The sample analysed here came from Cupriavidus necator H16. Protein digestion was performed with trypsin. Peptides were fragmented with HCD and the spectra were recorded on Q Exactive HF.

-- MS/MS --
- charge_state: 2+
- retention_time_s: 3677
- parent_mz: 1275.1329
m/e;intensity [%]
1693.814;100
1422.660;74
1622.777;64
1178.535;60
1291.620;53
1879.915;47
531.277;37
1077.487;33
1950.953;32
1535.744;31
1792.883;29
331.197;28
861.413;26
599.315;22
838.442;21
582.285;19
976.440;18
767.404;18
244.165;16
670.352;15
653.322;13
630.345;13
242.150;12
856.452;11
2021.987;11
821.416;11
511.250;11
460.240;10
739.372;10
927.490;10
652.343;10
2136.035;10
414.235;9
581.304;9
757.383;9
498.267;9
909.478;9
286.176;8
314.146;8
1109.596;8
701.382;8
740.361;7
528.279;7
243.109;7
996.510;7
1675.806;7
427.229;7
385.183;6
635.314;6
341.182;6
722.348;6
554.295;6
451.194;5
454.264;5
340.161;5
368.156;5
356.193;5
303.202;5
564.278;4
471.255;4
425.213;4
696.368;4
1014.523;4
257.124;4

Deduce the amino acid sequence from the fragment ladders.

From precursor m/z 1275.1329 and charge 2+, the neutral mass comes to 2548.251 Da.

y series, C-terminal end first, starting from the mass of water plus a proton (19.018):
y2 244.165: +225.147 = a gap (could be K + P, in either order)
y3 331.197: +87.032 = S
y4 460.240: +129.043 = E
y5 531.277: +71.037 = A
y6 630.345: +99.068 = V
y7 701.382: +71.037 = A
y8 861.413: +160.031 = C(+57.02)
y9 976.440: +115.027 = D
y10 1077.487: +101.047 = T
y11 1178.535: +101.048 = T
y12 1291.620: +113.085 = L/I
y13 1422.660: +131.040 = M
y14 1535.744: +113.084 = L/I
y15 1622.777: +87.033 = S
y16 1693.814: +71.037 = A
y17 1792.883: +99.069 = V
y18 1879.915: +87.032 = S
y19 1950.953: +71.038 = A
y20 2021.987: +71.034 = A
y21 2136.035: +114.048 = N
MH+ exceeds the last y ion by 413.22, corresponding to a gap, left open

b ions read from the N-terminal end; the starting point is a proton (1.007):
b ion 286.176: +285.169 = a gap, left open
b ion 414.235: +128.059 = Q
b ion 528.279: +114.044 = N
b ion 599.315: +71.036 = A
b ion 670.352: +71.037 = A
b ion 757.383: +87.031 = S
b ion 856.452: +99.069 = V
b ion 927.490: +71.038 = A
b ion 1014.523: +87.033 = S

That gives [285.169 Da]QNAASVASLMLTTDC(+57.02)AVAES[225.147 Da]; these steps do not settle the rest. Each L may be isoleucine.

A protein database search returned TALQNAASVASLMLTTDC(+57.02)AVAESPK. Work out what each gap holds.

285.169 = TAL (calculated 285.169)
225.147 = PK (calculated 225.148)
Its calculated mass is 2548.251 Da, and the precursor gives 2548.251.

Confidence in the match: almost certain, 99%
Ion assignments:
* 244.17 = y2
* 331.20 = y3
* 460.24 = y4
* 531.28 = y5
* 630.35 = y6
* 701.38 = y7
* 861.41 = y8
* 976.44 = y9
* 1077.49 = y10
* 1178.54 = y11
* 1291.62 = y12
* 1422.66 = y13
* 1535.74 = y14
* 1622.78 = y15
* 1693.81 = y16
* 1792.88 = y17
* 1879.92 = y18
* 1950.95 = y19
* 2021.99 = y20
* 2136.04 = y21
* 286.18 = b3
* 414.24 = b4
* 528.28 = b5
* 599.32 = b6
* 670.35 = b7
* 757.38 = b8
* 856.45 = b9
* 927.49 = b10
* 1014.52 = b11
* 1675.81 = y16-H2O
* 511.25 = b5-NH3
* 581.30 = b6-H2O
* 582.29 = b6-NH3
* 652.34 = b7-H2O
* 653.32 = b7-NH3
* 739.37 = b8-H2O
* 740.36 = b8-NH3
* 838.44 = b9-H2O
* 909.48 = b10-H2O
* 996.51 = b11-H2O
* 1109.60 = b12-H2O
* 242.15 = internal-LQ
* 243.11 = internal-QN
* 257.12 = internal-NAA
* 314.15 = internal-QNA
* 356.19 = internal-LQN
* 385.18 = internal-QNAA
* 427.23 = internal-ALQN